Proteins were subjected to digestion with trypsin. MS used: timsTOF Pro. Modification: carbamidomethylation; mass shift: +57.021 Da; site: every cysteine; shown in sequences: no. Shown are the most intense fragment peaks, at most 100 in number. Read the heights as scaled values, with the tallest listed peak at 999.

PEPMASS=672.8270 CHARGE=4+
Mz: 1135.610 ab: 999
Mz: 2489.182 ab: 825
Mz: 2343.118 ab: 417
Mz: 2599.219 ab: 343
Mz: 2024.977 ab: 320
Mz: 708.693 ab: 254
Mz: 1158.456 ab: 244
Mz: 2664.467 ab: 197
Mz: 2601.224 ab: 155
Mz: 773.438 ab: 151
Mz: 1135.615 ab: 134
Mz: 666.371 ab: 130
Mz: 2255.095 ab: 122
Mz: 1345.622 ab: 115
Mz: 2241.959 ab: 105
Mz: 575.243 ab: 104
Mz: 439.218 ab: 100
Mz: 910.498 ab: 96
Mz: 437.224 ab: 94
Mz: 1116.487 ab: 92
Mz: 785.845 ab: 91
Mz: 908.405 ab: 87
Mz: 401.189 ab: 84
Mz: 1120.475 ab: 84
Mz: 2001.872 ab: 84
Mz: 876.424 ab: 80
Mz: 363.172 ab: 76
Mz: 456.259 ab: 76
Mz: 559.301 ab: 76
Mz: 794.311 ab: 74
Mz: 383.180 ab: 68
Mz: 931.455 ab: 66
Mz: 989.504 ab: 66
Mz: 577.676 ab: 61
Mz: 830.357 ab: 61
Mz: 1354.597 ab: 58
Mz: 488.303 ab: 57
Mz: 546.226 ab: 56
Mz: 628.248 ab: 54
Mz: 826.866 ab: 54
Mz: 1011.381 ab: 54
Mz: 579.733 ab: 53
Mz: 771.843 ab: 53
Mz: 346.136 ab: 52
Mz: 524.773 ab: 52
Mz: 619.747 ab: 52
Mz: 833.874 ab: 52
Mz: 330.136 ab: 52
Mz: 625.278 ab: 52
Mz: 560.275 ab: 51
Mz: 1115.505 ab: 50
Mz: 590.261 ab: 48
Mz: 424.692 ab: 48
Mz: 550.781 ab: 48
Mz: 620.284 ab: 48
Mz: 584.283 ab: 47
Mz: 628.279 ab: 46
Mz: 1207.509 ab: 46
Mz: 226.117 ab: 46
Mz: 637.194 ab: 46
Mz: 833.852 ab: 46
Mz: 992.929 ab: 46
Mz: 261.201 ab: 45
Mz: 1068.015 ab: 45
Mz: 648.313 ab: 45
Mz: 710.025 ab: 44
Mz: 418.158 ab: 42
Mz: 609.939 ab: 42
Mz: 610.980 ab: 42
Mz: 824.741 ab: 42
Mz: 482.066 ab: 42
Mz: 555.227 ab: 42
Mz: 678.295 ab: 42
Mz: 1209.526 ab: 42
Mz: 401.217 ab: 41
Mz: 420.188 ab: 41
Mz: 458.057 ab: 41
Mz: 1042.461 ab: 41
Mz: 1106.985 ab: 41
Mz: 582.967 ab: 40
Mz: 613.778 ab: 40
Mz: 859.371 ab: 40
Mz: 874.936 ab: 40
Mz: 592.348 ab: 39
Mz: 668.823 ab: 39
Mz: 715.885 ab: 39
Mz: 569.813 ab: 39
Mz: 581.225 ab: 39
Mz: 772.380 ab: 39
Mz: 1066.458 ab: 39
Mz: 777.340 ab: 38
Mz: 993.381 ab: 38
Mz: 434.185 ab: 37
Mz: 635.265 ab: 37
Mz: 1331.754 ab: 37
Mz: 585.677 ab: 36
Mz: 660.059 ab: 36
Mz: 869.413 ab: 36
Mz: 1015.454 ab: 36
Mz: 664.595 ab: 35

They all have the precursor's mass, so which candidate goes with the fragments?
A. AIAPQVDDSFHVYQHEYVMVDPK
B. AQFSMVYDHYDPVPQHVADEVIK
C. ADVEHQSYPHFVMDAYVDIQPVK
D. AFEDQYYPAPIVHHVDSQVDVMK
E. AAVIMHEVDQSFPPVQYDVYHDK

B = AQFSMVYDHYDPVPQHVADEVIK. Matching the b and y ions to the spectrum gives 0 for A, 12 for B, 0 for C, 0 for D and 0 for E.

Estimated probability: 99%
Fragment matches: 488.303 -> y4 | 773.438 -> y7 | 910.498 -> y8 | 1135.610 -> y10 | 666.371 -> y12++ | 582.967 -> y15+++ | 931.455 -> y16++ | 2024.977 -> y17 | 708.693 -> y18+++ | 2255.095 -> y19 | 2489.182 -> y21 | 777.340 -> b13++ | 559.301 -> y10-H2O++ | 2599.219 -> y22-H2O | 648.313 -> int PQHVAD